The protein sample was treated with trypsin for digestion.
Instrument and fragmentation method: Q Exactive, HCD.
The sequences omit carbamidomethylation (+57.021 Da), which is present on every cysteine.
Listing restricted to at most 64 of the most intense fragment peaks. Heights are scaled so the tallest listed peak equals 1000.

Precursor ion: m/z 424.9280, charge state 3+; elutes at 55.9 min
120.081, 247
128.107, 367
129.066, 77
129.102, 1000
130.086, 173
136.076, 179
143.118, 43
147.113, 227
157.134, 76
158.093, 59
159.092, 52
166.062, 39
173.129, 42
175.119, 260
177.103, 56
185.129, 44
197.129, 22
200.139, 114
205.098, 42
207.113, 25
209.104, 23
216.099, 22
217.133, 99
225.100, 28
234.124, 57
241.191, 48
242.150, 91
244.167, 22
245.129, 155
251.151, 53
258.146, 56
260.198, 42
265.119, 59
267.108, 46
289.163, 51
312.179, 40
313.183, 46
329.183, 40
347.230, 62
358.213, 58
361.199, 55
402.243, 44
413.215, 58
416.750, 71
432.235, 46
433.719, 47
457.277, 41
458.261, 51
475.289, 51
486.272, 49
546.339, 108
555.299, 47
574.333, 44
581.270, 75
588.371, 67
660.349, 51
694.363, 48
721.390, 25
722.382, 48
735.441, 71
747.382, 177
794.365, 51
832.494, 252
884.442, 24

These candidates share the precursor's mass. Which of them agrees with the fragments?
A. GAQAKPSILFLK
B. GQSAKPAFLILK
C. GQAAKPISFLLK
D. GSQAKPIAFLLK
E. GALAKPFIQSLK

Candidate E, GALAKPFIQSLK. Match counts for b and y ions: 3 for A, 2 for B, 2 for C, 2 for D and 11 for E.

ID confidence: firm
Interpreted peaks: 120.081 (imm(F)); 129.066 (b2); 129.102 (y1-H2O); 130.086 (y1-NH3); 147.113 (y1); 242.150 (b3); 260.198 (y2); 313.183 (b4); 329.183 (int. IQS); 347.230 (y3); 358.213 (int. PFI); 416.750 (y7(2+)); 457.277 (y4-H2O); 458.261 (y4-NH3); 475.289 (y4); 486.272 (int. PFIQ); 588.371 (y5); 735.441 (y6); 832.494 (y7)